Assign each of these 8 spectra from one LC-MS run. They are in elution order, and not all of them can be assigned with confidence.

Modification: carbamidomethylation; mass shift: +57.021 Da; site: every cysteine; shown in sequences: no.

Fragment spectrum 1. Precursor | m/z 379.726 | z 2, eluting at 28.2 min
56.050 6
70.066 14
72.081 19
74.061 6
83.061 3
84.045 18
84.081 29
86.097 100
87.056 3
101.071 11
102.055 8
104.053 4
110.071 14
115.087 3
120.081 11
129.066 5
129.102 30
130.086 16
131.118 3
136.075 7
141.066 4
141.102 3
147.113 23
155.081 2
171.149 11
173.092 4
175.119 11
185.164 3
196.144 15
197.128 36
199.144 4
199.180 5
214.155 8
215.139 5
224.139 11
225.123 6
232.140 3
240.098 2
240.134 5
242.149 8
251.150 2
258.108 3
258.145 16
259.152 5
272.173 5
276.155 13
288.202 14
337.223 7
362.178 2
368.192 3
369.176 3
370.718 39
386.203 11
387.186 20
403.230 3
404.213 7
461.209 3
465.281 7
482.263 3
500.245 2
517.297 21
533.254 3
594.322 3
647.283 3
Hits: {"ALGQLEK": "40%", "LQAAVEK": "15%"}
Peak assignments for the leading candidate:
Imm-E-H2O 84.05
Imm-K-NH3 84.08
Imm-L/I 86.10
Imm-Q 101.07
Imm-E 102.06
y1-H2O 129.10
y1-NH3 130.09
y1 147.11
a3 214.16
b3-H2O 224.14
b3 242.15
y2-H2O 258.15
y4^2 259.15
y2 276.16
p-H2O^2 370.72
b5-H2O 465.28
y4 517.30
b6-H2O 594.32

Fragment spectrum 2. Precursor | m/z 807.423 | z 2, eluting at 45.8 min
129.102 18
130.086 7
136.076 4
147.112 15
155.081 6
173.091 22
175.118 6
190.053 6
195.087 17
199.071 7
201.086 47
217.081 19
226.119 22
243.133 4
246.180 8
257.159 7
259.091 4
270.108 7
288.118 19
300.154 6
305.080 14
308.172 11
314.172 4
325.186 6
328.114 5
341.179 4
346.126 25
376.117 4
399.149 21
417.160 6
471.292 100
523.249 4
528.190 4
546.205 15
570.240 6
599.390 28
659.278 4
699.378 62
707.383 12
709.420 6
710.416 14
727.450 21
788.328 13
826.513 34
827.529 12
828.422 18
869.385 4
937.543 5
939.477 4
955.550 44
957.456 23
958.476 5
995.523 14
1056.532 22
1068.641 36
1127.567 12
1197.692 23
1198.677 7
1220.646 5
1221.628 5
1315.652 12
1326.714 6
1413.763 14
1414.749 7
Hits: {"AESEELEVQKPQVK": "99%"}
Modified residues: none
Theoretical neutral mass: 1612.8308 Da
Peak assignments:
y1-H2O 129.10
y1-NH3 130.09
y1 147.11
a2 173.09
ES-H2O internal 199.07
b2 201.09
ES internal 217.08
PQ internal 226.12
EL internal 243.13
y2 246.18
QK internal 257.16
EE internal 259.09
b3-H2O 270.11
b3 288.12
PQV internal 325.19
ESE-H2O internal 328.11
ESE internal 346.13
b4-H2O 399.15
b4 417.16
y4 471.29
b5-H2O 528.19
b5 546.21
y5 599.39
b6 659.28
y12^2 707.38
y6-NH3 710.42
y6 727.45
b7 788.33
y7 826.51
b8-H2O 869.39
y8-H2O 937.54
y8 955.55
y9 1068.64
y10 1197.69
y11 1326.71
y12 1413.76
Likely co-fragmented peptide: EAVSTAVEEPPTTQR, charge 2, m/z 807.90; its peaks: y1 175.12, b3 300.15, y6 699.38, y7 828.42, y8 957.46, y9 1056.53, y10 1127.57, y12 1315.65

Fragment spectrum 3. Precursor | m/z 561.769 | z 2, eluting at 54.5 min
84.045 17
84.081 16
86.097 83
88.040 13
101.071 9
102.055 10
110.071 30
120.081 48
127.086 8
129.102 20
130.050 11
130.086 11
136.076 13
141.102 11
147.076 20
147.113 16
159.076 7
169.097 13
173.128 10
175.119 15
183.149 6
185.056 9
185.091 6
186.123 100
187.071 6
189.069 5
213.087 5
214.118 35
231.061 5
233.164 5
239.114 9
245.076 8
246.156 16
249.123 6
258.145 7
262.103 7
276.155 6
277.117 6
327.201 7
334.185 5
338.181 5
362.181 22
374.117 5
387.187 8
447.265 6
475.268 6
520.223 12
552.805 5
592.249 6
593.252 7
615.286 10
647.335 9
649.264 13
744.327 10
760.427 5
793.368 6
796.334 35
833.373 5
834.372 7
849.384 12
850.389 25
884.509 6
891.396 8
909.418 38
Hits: {"NVIFEDEEK": "99%"}
Modified residues: none
Theoretical neutral mass: 1121.5241 Da
Peak assignments:
Imm-E-H2O 84.05
Imm-K-NH3 84.08
Imm-L/I 86.10
Imm-D 88.04
Imm-E 102.06
Imm-F 120.08
y1-H2O 129.10
y1-NH3 130.09
y1 147.11
a2 186.12
b2 214.12
ED internal 245.08
FE-CO internal 249.12
y2-H2O 258.15
y2 276.16
FE internal 277.12
b3 327.20
EDE internal 374.12
y3-H2O 387.19
y4 520.22
y5 649.26
y6 796.33
y7 909.42

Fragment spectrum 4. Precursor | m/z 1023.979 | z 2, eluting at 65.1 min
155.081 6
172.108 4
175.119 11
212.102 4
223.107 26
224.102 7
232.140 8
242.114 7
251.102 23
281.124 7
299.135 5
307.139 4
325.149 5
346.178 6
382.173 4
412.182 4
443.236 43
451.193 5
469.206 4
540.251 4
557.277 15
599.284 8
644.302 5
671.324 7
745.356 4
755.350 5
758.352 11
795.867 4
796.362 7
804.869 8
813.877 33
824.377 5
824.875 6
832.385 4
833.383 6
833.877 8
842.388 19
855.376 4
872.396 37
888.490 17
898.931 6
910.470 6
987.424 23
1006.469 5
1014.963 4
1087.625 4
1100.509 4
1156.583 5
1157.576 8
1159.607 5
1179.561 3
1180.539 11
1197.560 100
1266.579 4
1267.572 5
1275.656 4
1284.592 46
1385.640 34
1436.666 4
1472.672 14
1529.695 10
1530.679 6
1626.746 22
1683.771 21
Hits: {"SYLGPGSTSPLDNSNNPNGR": "99%"}
Modified residues: none
Theoretical neutral mass: 2045.9403 Da
Peak assignments:
GP internal 155.08
y1 175.12
NP internal 212.10
a2 223.11
PGS-H2O internal 224.10
y2 232.14
PGS internal 242.11
b2 251.10
GPGS internal 299.14
y4 443.24
y5-NH3 540.25
y5 557.28
y11^2 599.28
b7-H2O 644.30
y6 671.32
b8-H2O 745.36
y7 758.35
y16-H2O^2 804.87
y16^2 813.88
b9-H2O 832.39
y17-H2O^2 833.38
y17-NH3^2 833.88
y17^2 842.39
y8-NH3 855.38
y8 872.40
y18^2 898.93
y9 987.42
p-H2O^2 1014.96
y10 1100.51
y11-NH3 1180.54
y11 1197.56
y12-H2O 1266.58
y12-NH3 1267.57
y12 1284.59
y13 1385.64
y14 1472.67
y15 1529.70
y16 1626.75
y17 1683.77

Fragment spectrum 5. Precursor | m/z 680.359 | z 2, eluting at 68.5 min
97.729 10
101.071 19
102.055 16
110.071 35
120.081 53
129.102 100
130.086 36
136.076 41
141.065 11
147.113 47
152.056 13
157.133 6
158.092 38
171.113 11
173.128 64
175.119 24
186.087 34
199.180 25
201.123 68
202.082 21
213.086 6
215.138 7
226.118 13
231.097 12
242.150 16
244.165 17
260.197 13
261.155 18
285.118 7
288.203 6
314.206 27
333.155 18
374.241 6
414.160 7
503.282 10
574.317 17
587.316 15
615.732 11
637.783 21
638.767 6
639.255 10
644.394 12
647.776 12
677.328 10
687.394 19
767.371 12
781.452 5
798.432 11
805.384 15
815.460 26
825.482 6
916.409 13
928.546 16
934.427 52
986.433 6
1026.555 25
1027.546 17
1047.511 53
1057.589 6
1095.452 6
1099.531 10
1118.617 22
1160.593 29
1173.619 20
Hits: {"SNTEIQLAEINK": "99%"}
Modified residues: none
Theoretical neutral mass: 1358.7042 Da
Peak assignments:
Imm-Q 101.07
Imm-E 102.06
y1-H2O 129.10
y1-NH3 130.09
y1 147.11
b2 202.08
y2 261.16
b3-H2O 285.12
y3 374.24
b4-H2O 414.16
y4 503.28
y5 574.32
y7-NH3 798.43
y7 815.46
y8 928.55
y9 1057.59

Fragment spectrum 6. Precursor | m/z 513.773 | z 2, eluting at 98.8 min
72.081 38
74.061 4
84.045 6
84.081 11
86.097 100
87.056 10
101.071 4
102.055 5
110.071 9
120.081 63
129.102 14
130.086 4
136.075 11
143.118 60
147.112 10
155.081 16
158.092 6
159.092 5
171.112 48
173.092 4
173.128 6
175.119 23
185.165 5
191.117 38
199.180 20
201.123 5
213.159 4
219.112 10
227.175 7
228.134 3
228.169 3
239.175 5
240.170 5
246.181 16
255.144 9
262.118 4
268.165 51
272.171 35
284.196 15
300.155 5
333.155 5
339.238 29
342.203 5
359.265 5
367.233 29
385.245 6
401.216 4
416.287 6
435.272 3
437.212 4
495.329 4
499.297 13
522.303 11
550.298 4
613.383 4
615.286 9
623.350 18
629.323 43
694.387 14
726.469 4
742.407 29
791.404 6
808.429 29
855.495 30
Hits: {"AFNATSFLR": "99%"}
Modified residues: none
Theoretical neutral mass: 1025.5294 Da
Peak assignments:
Imm-T 74.06
Imm-L/I 86.10
Imm-N 87.06
Imm-F 120.08
y1-NH3 158.09
y1 175.12
a2 191.12
b2 219.11
b3 333.16
y3 435.27
y4 522.30
y5 623.35
y6 694.39
y7-NH3 791.40
y7 808.43

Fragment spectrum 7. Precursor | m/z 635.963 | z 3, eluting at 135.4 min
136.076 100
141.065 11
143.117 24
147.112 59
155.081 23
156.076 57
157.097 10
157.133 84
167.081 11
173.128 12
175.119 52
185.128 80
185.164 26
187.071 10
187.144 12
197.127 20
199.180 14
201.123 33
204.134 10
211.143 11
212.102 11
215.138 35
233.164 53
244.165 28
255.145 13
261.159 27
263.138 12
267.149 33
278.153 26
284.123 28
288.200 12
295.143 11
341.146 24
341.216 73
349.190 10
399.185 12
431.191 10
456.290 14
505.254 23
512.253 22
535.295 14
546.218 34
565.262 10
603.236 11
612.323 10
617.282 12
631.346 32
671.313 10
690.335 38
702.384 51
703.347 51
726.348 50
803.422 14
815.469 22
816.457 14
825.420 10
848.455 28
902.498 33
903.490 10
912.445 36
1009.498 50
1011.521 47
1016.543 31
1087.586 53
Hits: {"FFGPGEFDPSVDVYAMK": "99%"}
Modified residues: none
Theoretical neutral mass: 1904.8655 Da
Peak assignments:
Imm-Y 136.08
y1 147.11
GPG internal 212.10
a2 267.15
y2 278.15
PGE internal 284.12
b2 295.14
GPGE internal 341.15
y3 349.19
DPSV internal 399.19
PGEF internal 431.19
y9^2 505.25
y4 512.25
PGEFD internal 546.22
y6 726.35
y7 825.42
y8 912.45
y9 1009.50

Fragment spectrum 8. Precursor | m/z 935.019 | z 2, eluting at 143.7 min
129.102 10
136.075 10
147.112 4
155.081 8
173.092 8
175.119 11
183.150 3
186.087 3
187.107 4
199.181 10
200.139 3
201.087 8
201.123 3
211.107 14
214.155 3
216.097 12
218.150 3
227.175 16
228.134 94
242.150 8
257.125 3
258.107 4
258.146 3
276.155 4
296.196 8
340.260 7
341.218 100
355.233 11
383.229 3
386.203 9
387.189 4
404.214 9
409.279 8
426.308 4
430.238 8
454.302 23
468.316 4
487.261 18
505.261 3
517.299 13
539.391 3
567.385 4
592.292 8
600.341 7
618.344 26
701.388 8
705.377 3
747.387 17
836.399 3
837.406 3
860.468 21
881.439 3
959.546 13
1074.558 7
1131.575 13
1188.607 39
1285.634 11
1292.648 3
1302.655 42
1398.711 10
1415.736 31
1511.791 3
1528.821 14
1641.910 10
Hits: {"VQLLLNGGDVLETLQEK": "99%"}
Modified residues: none
Theoretical neutral mass: 1868.0255 Da
Peak assignments:
y1-H2O 129.10
y1 147.11
LL-CO internal 199.18
a2 200.14
b2-NH3 211.11
QL-CO internal 214.16
LL internal 227.18
b2 228.13
QL internal 242.15
QE internal 258.11
y2-H2O 258.15
y2 276.16
LLL internal 340.26
b3 341.22
QLL internal 355.23
y3-H2O 386.20
y3-NH3 387.19
y3 404.21
a4 426.31
b4 454.30
QLLL internal 468.32
y4 517.30
a5 539.39
b5 567.39
y5-H2O 600.34
y5 618.34
y6 747.39
y7 860.47
y8 959.55
y9 1074.56
y10 1131.58
y11 1188.61
y12-NH3 1285.63
y12 1302.66
y13-NH3 1398.71
y13 1415.74
y14-NH3 1511.79
y14 1528.82
y15 1641.91

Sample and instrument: The sample was prepared from Mus musculus. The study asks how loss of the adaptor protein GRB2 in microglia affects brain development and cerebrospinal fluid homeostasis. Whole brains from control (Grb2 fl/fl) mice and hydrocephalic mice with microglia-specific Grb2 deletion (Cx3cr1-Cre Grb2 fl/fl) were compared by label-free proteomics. Cleavage enzyme: trypsin. How were the spectra acquired? On Q Exactive Plus, using HCD.